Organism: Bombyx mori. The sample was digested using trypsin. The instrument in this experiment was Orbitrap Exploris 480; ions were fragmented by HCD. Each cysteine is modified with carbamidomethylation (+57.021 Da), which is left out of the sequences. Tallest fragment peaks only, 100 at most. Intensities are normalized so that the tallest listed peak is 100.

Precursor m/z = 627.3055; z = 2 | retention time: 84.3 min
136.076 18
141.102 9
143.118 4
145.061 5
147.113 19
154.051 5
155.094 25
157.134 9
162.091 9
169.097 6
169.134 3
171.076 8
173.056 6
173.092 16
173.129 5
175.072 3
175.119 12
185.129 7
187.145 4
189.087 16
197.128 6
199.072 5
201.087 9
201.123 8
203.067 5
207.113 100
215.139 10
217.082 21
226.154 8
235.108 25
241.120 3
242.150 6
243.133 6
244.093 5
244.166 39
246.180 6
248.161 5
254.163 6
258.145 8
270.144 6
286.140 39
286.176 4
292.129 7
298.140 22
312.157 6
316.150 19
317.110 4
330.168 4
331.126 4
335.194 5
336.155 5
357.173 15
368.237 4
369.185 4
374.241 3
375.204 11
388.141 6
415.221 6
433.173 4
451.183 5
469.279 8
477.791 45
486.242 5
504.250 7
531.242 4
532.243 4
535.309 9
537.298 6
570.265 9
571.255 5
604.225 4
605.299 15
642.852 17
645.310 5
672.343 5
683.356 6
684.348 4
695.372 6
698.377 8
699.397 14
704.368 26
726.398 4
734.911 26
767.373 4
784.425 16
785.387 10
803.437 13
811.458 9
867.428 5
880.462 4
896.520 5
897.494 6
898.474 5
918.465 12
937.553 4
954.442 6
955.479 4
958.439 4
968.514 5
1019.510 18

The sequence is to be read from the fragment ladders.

Precursor at m/z 627.3055 and 2+, hence neutral mass 1252.596 Da.

The y series is read from the C-terminus and starts from water plus a proton (19.018):
y1 147.113: +128.095 = K
y2 244.166: +97.053 = P
y3 375.204: +131.038 = M
y4 504.250: +129.046 = E
y5 605.299: +101.049 = T
y6 704.368: +99.069 = V
y7 803.437: +99.069 = V
y8 918.465: +115.028 = D
y9 1019.510: +101.045 = T
The whole peptide (MH+) lies 234.09 above the last y ion, matching a gap that may be A + Y, or F + S, or H + P (this step gives no order)

b ions: N-terminus first, starting mass one proton (1.007):
b2 235.108: +234.101 = a gap that may be A + Y, or F + S, or H + P (this step gives no order)
b3 336.155: +101.047 = T
b4 451.183: +115.028 = D

These singly charged ions give only part of the sequence: [234.101 Da]TDVVTEMPK.

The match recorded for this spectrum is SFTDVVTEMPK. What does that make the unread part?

Gap 234.101 -> SF (234.100)
Its calculated mass is 1252.601 Da, and the precursor gives 1252.596.

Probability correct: 99%
Annotated peaks:
- 147.113: y1
- 207.113: a2
- 226.154: y2-H2O
- 235.108: b2
- 244.166: y2
- 298.140: internal TDV-H2O
- 312.157: internal VTE-H2O
- 316.150: internal TDV
- 330.168: internal VTE
- 336.155: b3
- 375.204: y3
- 415.221: internal TDVV
- 433.173: b4-H2O
- 451.183: b4
- 486.242: y4-H2O
- 504.250: y4
- 532.243: b5-H2O
- 605.299: y5
- 704.368: y6
- 803.437: y7
- 918.465: y8
- 1019.510: y9
Apparently also in the isolation window: AEAM[Oxidation]RPAQSILYSLSTK (3+, m/z 628.00): b2 201.087, y2 248.161, y3 335.194, y5 535.309, y6 698.377, y7 811.458, b9 958.439